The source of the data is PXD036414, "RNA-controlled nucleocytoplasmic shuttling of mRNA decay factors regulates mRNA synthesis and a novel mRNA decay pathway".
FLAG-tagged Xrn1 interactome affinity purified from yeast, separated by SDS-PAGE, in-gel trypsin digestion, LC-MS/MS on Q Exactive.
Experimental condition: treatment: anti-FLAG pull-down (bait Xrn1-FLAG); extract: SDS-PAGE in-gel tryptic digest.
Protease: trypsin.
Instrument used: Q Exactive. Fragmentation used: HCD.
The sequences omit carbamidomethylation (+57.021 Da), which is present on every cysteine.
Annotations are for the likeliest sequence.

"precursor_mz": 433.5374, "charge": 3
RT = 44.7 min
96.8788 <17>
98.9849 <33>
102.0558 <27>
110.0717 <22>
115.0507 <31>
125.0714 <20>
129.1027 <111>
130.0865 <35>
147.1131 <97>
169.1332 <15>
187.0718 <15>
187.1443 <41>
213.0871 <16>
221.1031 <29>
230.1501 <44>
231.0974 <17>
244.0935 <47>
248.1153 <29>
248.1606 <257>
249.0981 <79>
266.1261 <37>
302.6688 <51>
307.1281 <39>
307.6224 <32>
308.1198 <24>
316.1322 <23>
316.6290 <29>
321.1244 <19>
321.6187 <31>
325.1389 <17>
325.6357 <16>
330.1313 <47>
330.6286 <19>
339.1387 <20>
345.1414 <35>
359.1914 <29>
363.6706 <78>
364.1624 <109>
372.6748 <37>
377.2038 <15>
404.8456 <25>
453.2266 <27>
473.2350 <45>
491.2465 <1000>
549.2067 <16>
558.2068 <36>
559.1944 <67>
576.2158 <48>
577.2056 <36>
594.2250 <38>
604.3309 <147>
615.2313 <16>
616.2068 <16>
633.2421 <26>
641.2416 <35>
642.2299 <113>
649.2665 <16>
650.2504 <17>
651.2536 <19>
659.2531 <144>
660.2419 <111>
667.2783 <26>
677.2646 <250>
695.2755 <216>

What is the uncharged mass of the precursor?
M = (m/z − 1.00728) × 3 = 1297.590 Da.

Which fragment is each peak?
imm. E 102.0558 | imm. H 110.0717 | GG internal 115.0507 | y_1-18 129.1027 | y_1-17 130.0865 | y_1 147.1131 | GE internal 187.0718 | ET-18 internal 213.0871 | a_2 221.1031 | y_2-18 230.1501 | ET internal 231.0974 | GGE internal 244.0935 | y_2 248.1606 | b_2 249.0981 | y_6^2+ 302.6688 | b_7-18^2+ 339.1387 | GGET internal 345.1414 | y_3-18 359.1914 | y_3 377.2038 | y_5-18 473.2350 | y_5 491.2465 | b_6-18 576.2158 | b_6-17 577.2056 | b_6 594.2250 | y_6 604.3309 | a_7 667.2783 | b_7-18 677.2646 | b_7 695.2755

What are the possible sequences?
1) (pyro)-QHSNGSTIGGETK - 99%

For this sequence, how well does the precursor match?
Computed m/z 433.5372, giving +0.4 ppm error.

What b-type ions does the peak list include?
b2, b6 and b7.

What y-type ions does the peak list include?
y1, y2, y3, y5 and y6.